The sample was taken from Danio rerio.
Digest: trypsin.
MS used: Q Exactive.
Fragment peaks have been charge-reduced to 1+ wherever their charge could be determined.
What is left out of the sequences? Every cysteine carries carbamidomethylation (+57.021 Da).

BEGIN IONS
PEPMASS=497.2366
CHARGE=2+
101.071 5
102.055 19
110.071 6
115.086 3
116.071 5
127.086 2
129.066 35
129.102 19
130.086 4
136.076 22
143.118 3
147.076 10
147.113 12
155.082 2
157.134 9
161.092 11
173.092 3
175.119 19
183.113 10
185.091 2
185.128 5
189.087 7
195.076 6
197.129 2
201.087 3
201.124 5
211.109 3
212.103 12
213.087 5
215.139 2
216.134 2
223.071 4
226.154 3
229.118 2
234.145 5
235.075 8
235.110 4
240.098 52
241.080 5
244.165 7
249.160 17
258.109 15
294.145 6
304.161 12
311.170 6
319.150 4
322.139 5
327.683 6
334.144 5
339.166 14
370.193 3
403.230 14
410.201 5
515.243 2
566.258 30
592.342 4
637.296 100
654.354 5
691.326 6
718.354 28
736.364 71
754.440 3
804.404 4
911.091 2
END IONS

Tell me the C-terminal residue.
It is arginine (R).

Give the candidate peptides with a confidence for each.
1. EQVAM[Dioxidation]VER: probable, 90%

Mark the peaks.
101.07	imm(Q)
102.06	a1
175.12	y1
201.12	internal-VE-CO
211.11	internal-VE-H2O
229.12	internal-VE
235.08	internal-AM[Dioxidation]
240.10	b2-H2O
241.08	b2-NH3
258.11	b2
304.16	y2
319.15	y5 2+
334.14	internal-VAM[Dioxidation]
339.17	b3-H2O
403.23	y3
410.20	b4-H2O
566.26	y4
637.30	y5
718.35	y6-H2O
736.36	y6

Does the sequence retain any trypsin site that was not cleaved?
Count: 0.

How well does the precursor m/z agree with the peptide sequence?
Expected m/z 497.2371; deviation -1.1 ppm.